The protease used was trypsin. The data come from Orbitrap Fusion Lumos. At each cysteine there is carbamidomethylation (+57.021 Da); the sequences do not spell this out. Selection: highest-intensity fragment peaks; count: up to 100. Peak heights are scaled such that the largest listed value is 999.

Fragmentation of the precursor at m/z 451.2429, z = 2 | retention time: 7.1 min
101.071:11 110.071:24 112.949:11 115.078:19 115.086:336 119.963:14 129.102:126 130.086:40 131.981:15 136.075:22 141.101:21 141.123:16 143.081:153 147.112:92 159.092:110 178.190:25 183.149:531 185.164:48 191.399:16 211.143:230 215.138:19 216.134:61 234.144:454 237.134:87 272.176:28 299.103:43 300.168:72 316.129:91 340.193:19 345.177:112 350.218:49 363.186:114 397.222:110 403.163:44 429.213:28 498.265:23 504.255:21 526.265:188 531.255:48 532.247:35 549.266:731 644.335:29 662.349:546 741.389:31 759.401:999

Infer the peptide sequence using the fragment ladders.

Given a precursor m/z of 451.2429 and a charge of 2+, the neutral mass equals 900.471 Da.

Take water plus a proton (19.018) as the start and read the y series from the C-terminus:
y1 147.112: +128.094 = K
y2 234.144: +87.032 = S
y3 363.186: +129.042 = E
y4 549.266: +186.080 = W
y5 662.349: +113.083 = L/I
y6 759.401: +97.052 = P
From the last y ion to the intact peptide (MH+): 142.08 = a mass that would fit A + A

Sequence with mass gaps: <142.08>PLWESK. L stands for leucine or isoleucine, which have the same mass.

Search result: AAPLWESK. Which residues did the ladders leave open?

AA weighs 142.074, for the gap of 142.08.
Its calculated mass is 900.471 Da, and the precursor gives 900.471.

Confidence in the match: confident
Fragment assignments: 147.112 y1, 234.144 y2, 363.186 y3, 549.266 y4, 662.349 y5, 759.401 y6, 143.081 b2, 129.102 y1-H2O, 130.086 y1-NH3, 216.134 y2-H2O, 345.177 y3-H2O, 531.255 y4-H2O, 644.335 y5-H2O, 741.389 y6-H2O, 115.086 a2, 183.149 internal-PL-CO, 211.143 internal-PL, 272.176 internal-LW-CO, 300.168 internal-LW, 316.129 internal-WE, 397.222 internal-PLW, 403.163 internal-WES, 429.213 internal-LWE, 526.265 internal-PLWE, 159.092 W immonium